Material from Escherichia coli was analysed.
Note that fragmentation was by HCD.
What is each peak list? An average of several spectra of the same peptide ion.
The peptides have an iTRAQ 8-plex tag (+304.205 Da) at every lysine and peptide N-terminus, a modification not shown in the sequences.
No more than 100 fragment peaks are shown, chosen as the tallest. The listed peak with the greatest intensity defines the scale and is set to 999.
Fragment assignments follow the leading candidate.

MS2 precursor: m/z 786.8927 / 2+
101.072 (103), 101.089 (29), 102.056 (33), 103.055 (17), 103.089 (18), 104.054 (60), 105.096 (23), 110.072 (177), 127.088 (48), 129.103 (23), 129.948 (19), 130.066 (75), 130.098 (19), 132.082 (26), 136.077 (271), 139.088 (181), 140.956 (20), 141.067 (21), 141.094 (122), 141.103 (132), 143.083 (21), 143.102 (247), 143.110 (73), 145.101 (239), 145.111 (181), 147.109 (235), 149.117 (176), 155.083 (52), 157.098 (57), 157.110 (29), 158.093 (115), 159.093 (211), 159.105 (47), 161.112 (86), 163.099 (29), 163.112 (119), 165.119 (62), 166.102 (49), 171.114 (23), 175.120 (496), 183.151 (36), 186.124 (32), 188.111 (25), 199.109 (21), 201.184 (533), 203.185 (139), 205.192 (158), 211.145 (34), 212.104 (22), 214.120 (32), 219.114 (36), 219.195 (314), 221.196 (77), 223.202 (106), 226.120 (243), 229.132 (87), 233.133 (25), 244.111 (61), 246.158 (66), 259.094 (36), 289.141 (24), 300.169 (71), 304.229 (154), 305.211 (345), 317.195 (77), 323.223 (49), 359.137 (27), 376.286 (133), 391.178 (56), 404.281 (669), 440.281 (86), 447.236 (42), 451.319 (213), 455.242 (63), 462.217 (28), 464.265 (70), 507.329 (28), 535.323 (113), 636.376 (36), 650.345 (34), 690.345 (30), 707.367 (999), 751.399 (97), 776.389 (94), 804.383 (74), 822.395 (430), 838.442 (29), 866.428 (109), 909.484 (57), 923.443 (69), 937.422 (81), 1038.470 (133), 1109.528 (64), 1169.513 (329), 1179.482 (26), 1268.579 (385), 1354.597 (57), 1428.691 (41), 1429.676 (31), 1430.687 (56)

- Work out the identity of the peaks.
  175.120: y(1)
246.158: y(2)
317.195: y(3)
464.265: y(4)
650.345: y(5)
707.367: y(6)
822.395: y(7)
937.422: y(8)
1038.470: y(9)
1169.513: y(10)
404.281: b(1)
535.323: b(2)
636.376: b(3)
751.399: b(4)
866.428: b(5)
923.443: b(6)
1109.528: b(7)
157.110: y(1)-H2O
158.093: y(1)-NH3
229.132: y(2)-NH3
300.169: y(3)-NH3
447.236: y(4)-NH3
690.345: y(6)-NH3
376.286: a(1)
507.329: a(2)
838.442: a(5)
143.083: internal AA
219.114: internal FA
244.111: internal GW
359.137: internal N(+0.98)GW
391.178: internal GWF
462.217: internal GWFA
104.054: imm(M)
159.093: imm(W)
305.211: tag ion

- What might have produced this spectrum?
  VMTDN(+0.98)GWFAAR [99%]